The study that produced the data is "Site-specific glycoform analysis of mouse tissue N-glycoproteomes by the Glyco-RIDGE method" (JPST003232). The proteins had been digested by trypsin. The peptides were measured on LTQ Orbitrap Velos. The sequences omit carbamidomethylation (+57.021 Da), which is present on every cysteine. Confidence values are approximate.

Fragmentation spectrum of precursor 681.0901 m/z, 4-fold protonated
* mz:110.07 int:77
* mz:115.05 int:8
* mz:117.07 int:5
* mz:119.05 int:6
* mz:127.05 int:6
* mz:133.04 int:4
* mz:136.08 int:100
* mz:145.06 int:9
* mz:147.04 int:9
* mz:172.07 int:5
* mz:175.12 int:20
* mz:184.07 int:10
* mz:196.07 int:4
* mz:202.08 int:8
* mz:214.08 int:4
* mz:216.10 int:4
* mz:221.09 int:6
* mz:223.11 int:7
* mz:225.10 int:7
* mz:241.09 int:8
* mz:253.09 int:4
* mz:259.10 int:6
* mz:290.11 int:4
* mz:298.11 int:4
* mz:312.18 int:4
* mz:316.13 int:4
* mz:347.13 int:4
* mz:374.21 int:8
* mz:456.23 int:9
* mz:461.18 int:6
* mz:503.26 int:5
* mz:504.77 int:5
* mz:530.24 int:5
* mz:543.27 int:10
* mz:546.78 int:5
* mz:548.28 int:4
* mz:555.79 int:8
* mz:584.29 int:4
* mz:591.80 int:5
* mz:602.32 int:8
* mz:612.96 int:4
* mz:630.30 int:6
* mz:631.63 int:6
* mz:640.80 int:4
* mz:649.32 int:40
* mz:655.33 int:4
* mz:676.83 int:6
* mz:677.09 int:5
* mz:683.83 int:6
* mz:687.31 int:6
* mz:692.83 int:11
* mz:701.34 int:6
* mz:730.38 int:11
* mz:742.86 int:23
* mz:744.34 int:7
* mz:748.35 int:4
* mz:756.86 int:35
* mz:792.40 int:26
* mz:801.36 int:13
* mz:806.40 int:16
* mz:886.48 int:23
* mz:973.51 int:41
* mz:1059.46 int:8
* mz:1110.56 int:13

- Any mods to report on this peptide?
  No.

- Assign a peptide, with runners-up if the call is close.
  1. RPRQPSASQSSDSQVHSGVQVEAQR (confidence 99%)

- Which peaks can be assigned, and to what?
  110.07 imm. H; 117.07 SG-CO internal; 127.05 SG-H2O internal; 145.06 SG internal; 175.12 y1; 216.10 SQ internal; 225.10 HS internal; 374.21 y3; 503.26 y4; 504.77 b9²⁺; 546.78 y10-H2O²⁺; 548.28 b10²⁺; 555.79 y10²⁺; 591.80 b11²⁺; 602.32 y5; 631.63 b18³⁺; 640.80 b12-NH3²⁺; 649.32 b12²⁺; 676.83 precursor-NH3⁴⁺; 677.09 precursor-NH3⁴⁺ iso1; 683.83 b13-H2O²⁺; 692.83 b13²⁺; 730.38 y6; 748.35 b14-NH3²⁺; 756.86 b14²⁺; 806.40 b15²⁺; 886.48 y8; 973.51 y9; 1110.56 y10

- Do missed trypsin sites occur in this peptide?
  Yes, 1: after R3.